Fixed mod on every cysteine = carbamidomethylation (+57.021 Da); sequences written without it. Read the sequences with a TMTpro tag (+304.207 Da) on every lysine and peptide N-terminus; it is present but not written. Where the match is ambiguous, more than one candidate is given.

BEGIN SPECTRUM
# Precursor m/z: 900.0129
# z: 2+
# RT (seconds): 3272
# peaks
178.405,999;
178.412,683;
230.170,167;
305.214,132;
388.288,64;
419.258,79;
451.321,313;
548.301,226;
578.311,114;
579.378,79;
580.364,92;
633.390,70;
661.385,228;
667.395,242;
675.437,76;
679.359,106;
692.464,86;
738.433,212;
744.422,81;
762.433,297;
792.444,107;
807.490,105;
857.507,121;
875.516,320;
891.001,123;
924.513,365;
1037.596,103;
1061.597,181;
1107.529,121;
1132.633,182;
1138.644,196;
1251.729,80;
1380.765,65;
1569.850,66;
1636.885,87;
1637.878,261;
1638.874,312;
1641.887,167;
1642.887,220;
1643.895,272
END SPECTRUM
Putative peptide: NEITIWASEK, 99%
Error: -0.5 ppm; Explained intensity: 46%; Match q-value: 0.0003; Protein match: Lysophospholipase D GDPD3 (GDPD3, Q7L5L3); Position in protein: 172-181; Species: Homo sapiens; Observed mass: 1798.011 Da; Residues the ladder does not order: none
Fragment assignments: 924.51: y5; 875.52: b5; 451.32: y1; 762.43: b4; 667.40: y3; 661.39: b3; 548.30: b2; 738.43: y4; 1138.64: y7; 1132.63: b7; 1061.60: b6; 305.21: cleaved tag; 857.51: b5-H2O; 1037.60: y6; 580.36: y2; 744.42: b4-H2O; 1251.73: y8; 419.26: b1; 633.39: a3; 1380.77: y9

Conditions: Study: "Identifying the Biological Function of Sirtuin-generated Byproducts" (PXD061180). The sample material stems from Homo sapiens. Experimental condition: strain: HCT116; material: cell lysate; extract: soluble fraction after 48-58 °C heat gradient; multiplexed treatments: water control, O-acetyl-ADP-ribose, ADP-ribose, nicotinamide, NAD, AMP (1 mM each). The proteins underwent trypsin digestion. The instrument in this experiment was Orbitrap Fusion Lumos; ions were fragmented by HCD.